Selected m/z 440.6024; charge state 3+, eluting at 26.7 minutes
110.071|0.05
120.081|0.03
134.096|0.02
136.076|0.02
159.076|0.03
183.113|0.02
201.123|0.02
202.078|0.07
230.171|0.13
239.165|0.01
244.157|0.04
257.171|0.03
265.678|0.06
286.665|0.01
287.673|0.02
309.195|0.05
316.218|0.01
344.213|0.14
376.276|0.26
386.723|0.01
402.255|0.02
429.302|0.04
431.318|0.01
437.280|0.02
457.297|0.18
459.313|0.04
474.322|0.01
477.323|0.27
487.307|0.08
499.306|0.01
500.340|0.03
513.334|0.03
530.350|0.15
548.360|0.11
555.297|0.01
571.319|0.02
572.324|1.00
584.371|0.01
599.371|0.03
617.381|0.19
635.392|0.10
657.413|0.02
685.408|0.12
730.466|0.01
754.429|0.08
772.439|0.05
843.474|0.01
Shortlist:
1. [TMT6plex]-NLDISATK[TMT6plex]	0.99
Mods: a TMT 6/10/11-plex tag on the N-terminus and a TMT 6/10/11-plex tag on K8; Formula: C52[13C]8H104N12[15N]2O18; Precursor error: -0.6 ppm; Share of listed intensity explained: 84%; Backbone bonds with an ion: 7 of 7
Fragment matches: int(SA) (159.08), int(IS-H2O) (183.11), int(IS) (201.12), cleaved tag (230.17), y2++ (239.17), y3-H2O++ (265.68), y4-H2O++ (309.20), a1 (316.22), b1 (344.21), y1 (376.28), a2 (429.30), b2 (457.30), y2-H2O (459.31), y2 (477.32), y3-H2O (530.35), y3 (548.36), b3-NH3 (555.30), b3 (572.32), y4-H2O (617.38), y4 (635.39), a4 (657.41), b4 (685.41), y5-H2O (730.47), b5-H2O (754.43), b5 (772.44), b6 (843.47)

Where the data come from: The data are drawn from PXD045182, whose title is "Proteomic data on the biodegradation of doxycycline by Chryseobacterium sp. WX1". Source organism: Chryseobacterium sp. P567. Experimental condition: strain: WX1; material: cells; time: 24 h; medium: doxycycline degradation medium. Cleavage enzyme: trypsin. Peptides were fragmented with HCD and the spectra were recorded on Orbitrap Exploris 480.